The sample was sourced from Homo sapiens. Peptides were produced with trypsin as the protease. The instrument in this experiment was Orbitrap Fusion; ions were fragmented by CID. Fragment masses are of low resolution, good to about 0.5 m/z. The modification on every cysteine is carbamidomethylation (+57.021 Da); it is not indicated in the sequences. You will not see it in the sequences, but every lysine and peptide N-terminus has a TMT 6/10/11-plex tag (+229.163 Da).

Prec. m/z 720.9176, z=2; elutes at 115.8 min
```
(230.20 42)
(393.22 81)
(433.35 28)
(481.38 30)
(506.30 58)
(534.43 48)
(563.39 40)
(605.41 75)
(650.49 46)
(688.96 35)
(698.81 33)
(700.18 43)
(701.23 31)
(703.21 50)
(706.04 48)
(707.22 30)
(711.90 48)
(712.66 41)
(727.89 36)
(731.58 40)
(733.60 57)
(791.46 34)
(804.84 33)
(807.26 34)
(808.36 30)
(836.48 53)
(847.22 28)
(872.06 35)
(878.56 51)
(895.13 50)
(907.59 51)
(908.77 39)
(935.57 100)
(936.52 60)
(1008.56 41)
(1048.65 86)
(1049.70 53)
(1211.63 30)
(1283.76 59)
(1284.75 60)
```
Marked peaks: 433.35 is y_2 +GK, 534.43 is y_3 +T, 605.41 is y_4 +A, 791.46 is y_5 +W, 878.56 is y_6 +S, 935.57 is y_7 +G, 1048.65 is y_8 +L, 393.22 is b_1 +Y, 506.30 is b_2 +L, 563.39 is b_3 +G, 650.49 is b_4 +S, 836.48 is b_5 +W, 907.59 is b_6 +A, 1008.56 is b_7 +T, 711.90 is prec-H2O²⁺, 936.52 is y_7 M+1, 1049.70 is y_8 M+1
Top hit: YLGSWATGK (99%)
Modifications: only the fixed ones
Theoretical neutral mass: 1439.8178 Da
Share of listed intensity explained: 51%
Cleavages seen: 7 of 8
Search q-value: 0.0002
Source protein: ADP-ribosylation factor-binding protein GGA2 (GGA2, Q9UJY4)
Position in protein: 118-126
Precursor neutral mass: 1439.821 Da
Residues the ladder does not order: G8-K9